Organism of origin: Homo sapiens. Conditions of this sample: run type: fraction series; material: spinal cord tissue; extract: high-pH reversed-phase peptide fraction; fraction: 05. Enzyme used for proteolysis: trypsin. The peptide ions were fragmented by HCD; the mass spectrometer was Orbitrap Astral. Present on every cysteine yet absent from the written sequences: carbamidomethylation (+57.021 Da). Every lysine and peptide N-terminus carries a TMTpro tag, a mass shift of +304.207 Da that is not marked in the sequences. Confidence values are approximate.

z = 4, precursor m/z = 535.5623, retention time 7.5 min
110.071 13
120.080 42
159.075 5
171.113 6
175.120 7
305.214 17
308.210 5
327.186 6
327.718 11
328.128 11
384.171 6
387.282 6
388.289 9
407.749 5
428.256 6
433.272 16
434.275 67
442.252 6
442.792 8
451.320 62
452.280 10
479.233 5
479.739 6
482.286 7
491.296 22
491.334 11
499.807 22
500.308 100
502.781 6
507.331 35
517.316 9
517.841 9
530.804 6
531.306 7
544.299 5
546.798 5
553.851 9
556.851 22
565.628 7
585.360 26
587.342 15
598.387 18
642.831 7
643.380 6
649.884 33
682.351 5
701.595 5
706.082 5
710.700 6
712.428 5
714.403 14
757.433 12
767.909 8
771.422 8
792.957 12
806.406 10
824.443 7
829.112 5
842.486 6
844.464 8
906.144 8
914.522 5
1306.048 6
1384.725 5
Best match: FKDLGEENFK, probability 0.99
Modifications: only the fixed ones
Chemical formula: C80[13C]21H158N16[15N]6O27
Theoretical neutral mass: 2138.2193 Da
Explained intensity: 56%
Order taken from the database: none
Peak identities:
ion	m/z
y1	451.320
y2	598.387
y3	712.428
y9++	844.464
b1	452.280
b2++	442.792
b3++	500.308
b4++	556.851
b5++	585.360
b6++	649.884
b7++	714.403
b8++	771.422
y4-NH3	824.443
b2-NH3++	434.275
b3-H2O++	491.296
p-NH3++++	531.306
int LG	171.113
imm. F	120.080
whole tag	305.214